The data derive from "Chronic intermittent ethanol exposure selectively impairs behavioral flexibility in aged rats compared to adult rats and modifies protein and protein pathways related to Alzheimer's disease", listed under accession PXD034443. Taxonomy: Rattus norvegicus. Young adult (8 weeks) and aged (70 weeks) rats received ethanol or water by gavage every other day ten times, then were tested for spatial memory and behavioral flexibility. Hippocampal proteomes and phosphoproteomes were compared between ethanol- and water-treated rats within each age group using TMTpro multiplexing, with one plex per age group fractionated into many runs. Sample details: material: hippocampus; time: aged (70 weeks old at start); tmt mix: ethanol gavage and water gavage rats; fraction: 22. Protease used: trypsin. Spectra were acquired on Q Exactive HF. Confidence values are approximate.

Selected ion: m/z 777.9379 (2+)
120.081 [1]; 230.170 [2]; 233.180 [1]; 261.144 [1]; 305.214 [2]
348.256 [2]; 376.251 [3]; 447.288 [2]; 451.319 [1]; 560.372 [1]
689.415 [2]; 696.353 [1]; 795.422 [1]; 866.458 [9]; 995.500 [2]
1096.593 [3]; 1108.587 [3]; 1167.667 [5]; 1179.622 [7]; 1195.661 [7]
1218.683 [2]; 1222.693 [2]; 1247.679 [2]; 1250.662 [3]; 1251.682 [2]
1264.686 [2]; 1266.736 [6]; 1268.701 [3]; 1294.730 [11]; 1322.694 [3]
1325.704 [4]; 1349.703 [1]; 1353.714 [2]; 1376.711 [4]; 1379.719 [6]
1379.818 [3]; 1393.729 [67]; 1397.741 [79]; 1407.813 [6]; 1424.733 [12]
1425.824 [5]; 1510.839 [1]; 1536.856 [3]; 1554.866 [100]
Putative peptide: not identified
Measured neutral mass: 1553.861 Da